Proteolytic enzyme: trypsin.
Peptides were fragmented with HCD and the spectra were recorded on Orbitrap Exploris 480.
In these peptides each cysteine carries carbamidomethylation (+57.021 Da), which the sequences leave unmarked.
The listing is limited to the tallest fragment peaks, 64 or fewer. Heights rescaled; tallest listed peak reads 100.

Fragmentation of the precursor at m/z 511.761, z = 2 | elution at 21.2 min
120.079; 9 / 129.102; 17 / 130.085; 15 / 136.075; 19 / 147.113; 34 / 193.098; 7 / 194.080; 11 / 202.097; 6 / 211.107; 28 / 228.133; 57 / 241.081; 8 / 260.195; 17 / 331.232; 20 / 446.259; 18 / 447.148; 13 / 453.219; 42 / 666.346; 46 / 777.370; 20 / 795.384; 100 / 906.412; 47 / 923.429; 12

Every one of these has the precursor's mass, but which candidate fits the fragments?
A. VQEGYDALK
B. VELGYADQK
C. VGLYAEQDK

Option A, VQEGYDALK.

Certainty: high
Assignments:
147.113,y1+
260.195,y2+
331.232,y3+
446.259,y4+
666.346,y6+
795.384,y7+
228.133,b2+
129.102,y1-H2O+
130.085,y1-NH3+
777.370,y7-H2O+
906.412,y8-NH3+
453.219,y8-H2O++
211.107,b2-NH3+
136.075,imm. Y